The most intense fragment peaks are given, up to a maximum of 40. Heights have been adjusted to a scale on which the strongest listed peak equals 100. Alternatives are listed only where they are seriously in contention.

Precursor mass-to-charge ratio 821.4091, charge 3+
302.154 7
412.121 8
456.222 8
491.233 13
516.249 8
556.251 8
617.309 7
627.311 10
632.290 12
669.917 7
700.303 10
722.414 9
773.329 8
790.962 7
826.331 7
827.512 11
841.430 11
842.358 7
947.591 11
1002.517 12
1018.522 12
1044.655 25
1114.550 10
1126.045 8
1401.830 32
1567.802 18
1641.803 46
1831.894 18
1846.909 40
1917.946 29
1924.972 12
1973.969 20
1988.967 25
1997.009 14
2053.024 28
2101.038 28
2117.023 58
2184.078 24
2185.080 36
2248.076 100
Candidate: TLMGAAAYNYIM(+15.99)KPADSGALIM(+15.99)K
ID confidence: 85%
Mods: oxidation on M12 and oxidation on M22; Order taken from the database: T1-L2, G4-A5, Y8-K13, P14-K23
Peak identities: 1018.52 [y10], 1846.91 [y16], 1917.95 [y17], 1988.97 [y18], 2117.02 [y20], 2248.08 [y21], 1924.97 [y18-64], 2184.08 [y21-64], 456.22 [b5-18], 302.15 [int. LMG], 2185.08 [y21-64 isotope]

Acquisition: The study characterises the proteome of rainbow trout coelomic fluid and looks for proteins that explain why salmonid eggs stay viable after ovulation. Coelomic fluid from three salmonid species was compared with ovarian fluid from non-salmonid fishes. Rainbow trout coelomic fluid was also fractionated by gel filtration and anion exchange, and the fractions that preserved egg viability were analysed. The peptides come from proteins digested with trypsin. Spectra were acquired on timsTOF Pro.